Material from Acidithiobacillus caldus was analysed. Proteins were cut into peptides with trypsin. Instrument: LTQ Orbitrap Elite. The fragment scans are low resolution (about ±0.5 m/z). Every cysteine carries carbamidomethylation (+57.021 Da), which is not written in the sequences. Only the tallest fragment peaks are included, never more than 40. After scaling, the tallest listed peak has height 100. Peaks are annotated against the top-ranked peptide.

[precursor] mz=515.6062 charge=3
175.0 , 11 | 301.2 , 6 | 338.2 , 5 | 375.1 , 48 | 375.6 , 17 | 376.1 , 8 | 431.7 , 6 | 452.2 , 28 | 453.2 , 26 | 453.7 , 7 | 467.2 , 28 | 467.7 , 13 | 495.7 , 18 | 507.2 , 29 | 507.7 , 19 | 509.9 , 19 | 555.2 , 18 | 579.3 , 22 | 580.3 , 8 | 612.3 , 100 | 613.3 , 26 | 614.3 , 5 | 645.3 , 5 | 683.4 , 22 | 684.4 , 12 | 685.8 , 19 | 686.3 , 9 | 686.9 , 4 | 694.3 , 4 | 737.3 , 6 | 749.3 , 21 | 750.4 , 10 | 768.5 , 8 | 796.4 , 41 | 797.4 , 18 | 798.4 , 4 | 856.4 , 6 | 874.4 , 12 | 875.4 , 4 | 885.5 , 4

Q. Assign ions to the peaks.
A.
* 175.0 = y1
* 555.2 = y5
* 612.3 = y6
* 749.3 = y7
* 375.1 = y7(2+)
* 431.7 = y8(2+)
* 645.3 = y12(2+)
* 683.4 = b6
* 796.4 = b7
* 467.7 = b8(2+)
* 685.8 = b13(2+)
* 338.2 = b3-NH3
* 495.7 = y9(2+) or b9(2+)
* 509.9 = parent-H2O(3+)
* 613.3 = y6+i
* 684.4 = b6+i
* 750.4 = y7+i
* 797.4 = b7+i

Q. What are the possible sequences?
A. VRVEAQIHGGGHER
ID confidence: confident, 99%

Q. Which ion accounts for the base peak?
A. The ion y6 accounts for m/z 612.3: the last 6 residues (GGGHER), charge 1+.

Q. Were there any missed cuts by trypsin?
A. The count is 1, after R2.